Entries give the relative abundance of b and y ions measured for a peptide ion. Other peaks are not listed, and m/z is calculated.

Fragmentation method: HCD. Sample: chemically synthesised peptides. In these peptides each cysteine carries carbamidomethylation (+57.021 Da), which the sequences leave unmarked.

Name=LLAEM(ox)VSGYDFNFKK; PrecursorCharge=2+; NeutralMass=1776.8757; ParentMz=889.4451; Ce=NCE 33
# M/Z	intensity	assignment
147.113	11	y1
227.175	67	b2
275.208	20	y2
298.213	26	b3
422.276	14	y3
427.255	17	b4
536.319	16	y4
553.269	4	y9++
574.291	11	b5
602.803	3	y10++
673.359	6	b6
676.321	9	y11++
683.388	30	y5
740.842	7	y12++
760.391	2	b7
776.361	14	y13++
798.414	18	y6
832.903	6	y14++
961.478	13	y7
1018.499	42	y8
1095.503	2	b10
1105.531	100	y9
1204.600	41	y10
1351.635	17	y11
1480.678	7	y12
1551.715	11	y13
END

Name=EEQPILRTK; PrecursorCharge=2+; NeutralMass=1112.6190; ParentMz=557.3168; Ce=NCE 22
# M/Z	intensity	assignment
147.113	3	y1
248.160	4	y2
259.092	9	b2
364.245	10	y6++
387.151	25	b3
404.262	10	y3
428.274	32	y7++
484.204	1	b4
492.795	10	y8++
517.346	9	y4
597.288	3	b5
630.430	4	y5
710.372	2	b6
727.482	100	y6
855.541	11	y7
866.473	4	b7
967.521	3	b8
END

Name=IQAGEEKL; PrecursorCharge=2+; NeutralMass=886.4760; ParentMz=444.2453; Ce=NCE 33
# M/Z	intensity	assignment
132.102	7	y1
242.150	66	b2
260.197	62	y2
288.155	2	y5++
313.187	8	b3
323.674	1	y6++
378.698	29	b7++
387.703	2	y7++
389.239	30	y3
518.282	6	y4
575.304	31	y5
646.341	100	y6
756.389	17	b7
774.399	21	y7
END

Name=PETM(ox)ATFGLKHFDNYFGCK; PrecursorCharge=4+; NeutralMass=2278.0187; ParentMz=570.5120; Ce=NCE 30
# M/Z	intensity	assignment
147.113	36	y1
227.103	37	b2
307.143	16	y2
328.150	12	b3
364.165	57	y3
475.186	29	b4
497.903	21	b13+++
511.233	100	y4
535.917	17	b14+++
544.926	13	y13+++
546.223	34	b5
594.251	23	y9++
615.303	11	b11++
658.298	30	y10++
658.301	30	b17+++
674.297	23	y5
714.840	11	y11++
743.351	92	y12++
746.350	10	b13++
788.340	36	y6
803.372	26	b14++
816.885	61	y13++
867.409	25	y14++
902.927	13	y15++
1050.435	14	y8
1187.494	10	y9
END

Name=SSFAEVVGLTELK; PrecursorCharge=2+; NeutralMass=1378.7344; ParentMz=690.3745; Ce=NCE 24
# M/Z	intensity	assignment
147.113	8	y1
175.071	9	b2
260.197	9	y2
322.140	29	b3
380.234	1	y7++
389.239	9	y3
393.177	26	b4
429.768	1	y8++
490.287	24	y4
494.290	1	y9++
522.219	27	b5
529.808	1	y10++
603.342	11	y11++
603.371	7	y5
621.288	32	b6
646.858	1	y12++
660.393	100	y6
720.356	13	b7
759.461	92	y7
777.378	4	b8
858.529	57	y8
890.462	4	b9
987.572	56	y9
991.509	2	b10
1058.609	42	y10
1120.552	1	b11
1205.678	9	y11
1233.636	1	b12
1292.710	1	y12
END

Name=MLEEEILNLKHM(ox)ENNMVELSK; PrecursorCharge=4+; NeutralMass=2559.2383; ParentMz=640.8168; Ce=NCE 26
# M/Z	intensity	assignment
147.113	7	y1
234.145	5	y2
245.132	31	b2
347.229	6	y3
374.174	5	b3
476.271	9	y4
503.217	1	b4
575.340	9	y5
605.975	7	y15+++
618.962	2	b15+++
632.260	2	b5
643.669	4	y16+++
674.305	6	y11++
686.683	5	y17+++
706.380	4	y6
729.698	20	y18+++
738.353	7	y12++
772.712	100	y19+++
794.895	6	y13++
810.407	52	y20+++
820.423	9	y7
851.916	24	y14++
908.458	24	y15++
927.940	2	b15++
934.466	2	y8
965.000	10	y16++
1029.522	10	y17++
1063.509	2	y9
1085.555	2	b9
1094.043	6	y18++
1158.564	2	y19++
1347.603	2	y11
END